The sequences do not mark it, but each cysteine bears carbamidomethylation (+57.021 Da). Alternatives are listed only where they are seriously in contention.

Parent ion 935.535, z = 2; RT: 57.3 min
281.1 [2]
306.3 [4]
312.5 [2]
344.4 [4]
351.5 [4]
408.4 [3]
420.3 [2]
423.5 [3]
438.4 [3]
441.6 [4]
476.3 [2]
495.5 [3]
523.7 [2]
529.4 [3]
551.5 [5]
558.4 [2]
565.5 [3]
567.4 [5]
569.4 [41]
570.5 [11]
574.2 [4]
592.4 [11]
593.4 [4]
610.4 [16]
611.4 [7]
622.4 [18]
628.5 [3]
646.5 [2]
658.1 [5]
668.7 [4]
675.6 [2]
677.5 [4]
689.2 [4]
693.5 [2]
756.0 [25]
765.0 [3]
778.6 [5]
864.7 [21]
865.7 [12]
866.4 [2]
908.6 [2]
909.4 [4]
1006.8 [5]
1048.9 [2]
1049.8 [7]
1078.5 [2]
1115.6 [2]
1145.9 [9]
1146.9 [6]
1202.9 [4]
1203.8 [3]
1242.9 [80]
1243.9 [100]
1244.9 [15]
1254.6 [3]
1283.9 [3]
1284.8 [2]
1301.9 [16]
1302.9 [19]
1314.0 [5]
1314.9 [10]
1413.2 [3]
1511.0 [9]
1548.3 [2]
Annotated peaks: a_6 529.4 | y_5-H2O 551.5 | y_5 569.4 | y_5 M+1 570.5 | b_7-H2O 610.4 | b_7-H2O M+1 611.4 | y_12++ 622.4 | b_7 628.5 | y_6 668.7 | y_8 864.7 | y_8 M+1 865.7 | b_11 1006.8 | y_10 1048.9 | y_11 1145.9 | y_11 M+1 1146.9 | b_13 1202.9 | y_12 1242.9 | b_14-H2O 1283.9 | b_14-H2O M+1 1284.8 | b_14 1301.9 | y_13 1314.0
First choice: TTASPVAPPIAPVVPPEVK
Posterior probability: 0.90
Mods: none; Molecular formula: C87H144N20O25; Calculated mass: 1869.0612 Da; Explained intensity: 47%; Cleavages seen: 7 of 18; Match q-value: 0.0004; Precursor neutral mass: 1869.055 Da; Order taken from the database: T1-V6, I10-A11, P12-V13, P15-K19

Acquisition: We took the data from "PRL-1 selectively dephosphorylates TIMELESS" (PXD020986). The sample was obtained from Drosophila melanogaster. Sample conditions: strain: S2; material: cells, immunoprecipitated gel band. Enzyme used for proteolysis: trypsin. Run on LTQ Orbitrap Elite, fragmented with CID. Expect fragment mass errors of up to 0.5 m/z.